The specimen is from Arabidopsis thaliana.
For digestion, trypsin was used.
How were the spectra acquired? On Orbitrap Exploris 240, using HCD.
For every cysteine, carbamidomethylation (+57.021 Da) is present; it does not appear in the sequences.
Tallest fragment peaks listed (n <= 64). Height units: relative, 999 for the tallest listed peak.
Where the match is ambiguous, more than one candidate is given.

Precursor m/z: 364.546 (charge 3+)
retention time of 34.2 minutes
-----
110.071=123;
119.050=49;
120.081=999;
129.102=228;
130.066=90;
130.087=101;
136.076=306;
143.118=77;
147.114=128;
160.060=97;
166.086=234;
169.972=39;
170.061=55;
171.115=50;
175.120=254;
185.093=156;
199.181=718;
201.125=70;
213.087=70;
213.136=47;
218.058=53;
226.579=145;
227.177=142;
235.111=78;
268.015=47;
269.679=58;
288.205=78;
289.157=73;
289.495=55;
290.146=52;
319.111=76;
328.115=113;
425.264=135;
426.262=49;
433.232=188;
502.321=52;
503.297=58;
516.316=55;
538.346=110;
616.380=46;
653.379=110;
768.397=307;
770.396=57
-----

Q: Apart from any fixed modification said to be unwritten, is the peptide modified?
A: No modifications to list.

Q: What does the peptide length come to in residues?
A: 9 residues long.

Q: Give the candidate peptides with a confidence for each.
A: LLPDDIHIR, almost certain

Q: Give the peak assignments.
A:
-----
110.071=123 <H immonium>;
119.050=49 <none>;
120.081=999 <none>;
129.102=228 <none>;
130.066=90 <none>;
130.087=101 <none>;
136.076=306 <none>;
143.118=77 <none>;
147.114=128 <none>;
160.060=97 <none>;
166.086=234 <none>;
169.972=39 <none>;
170.061=55 <none>;
171.115=50 <none>;
175.120=254 <y1>;
185.093=156 <none>;
199.181=718 <a2>;
201.125=70 <none>;
213.087=70 <none>;
213.136=47 <y3 2+>;
218.058=53 <none>;
226.579=145 <none>;
227.177=142 <b2>;
235.111=78 <none>;
268.015=47 <none>;
269.679=58 <y4 2+>;
288.205=78 <y2>;
289.157=73 <y7 3+>;
289.495=55 <none>;
290.146=52 <none>;
319.111=76 <none>;
328.115=113 <int(PDD)>;
425.264=135 <y3>;
426.262=49 <none>;
433.232=188 <y7 2+>;
502.321=52 <none>;
503.297=58 <none>;
516.316=55 <none>;
538.346=110 <y4>;
616.380=46 <none>;
653.379=110 <y5>;
768.397=307 <y6>;
770.396=57 <none>
-----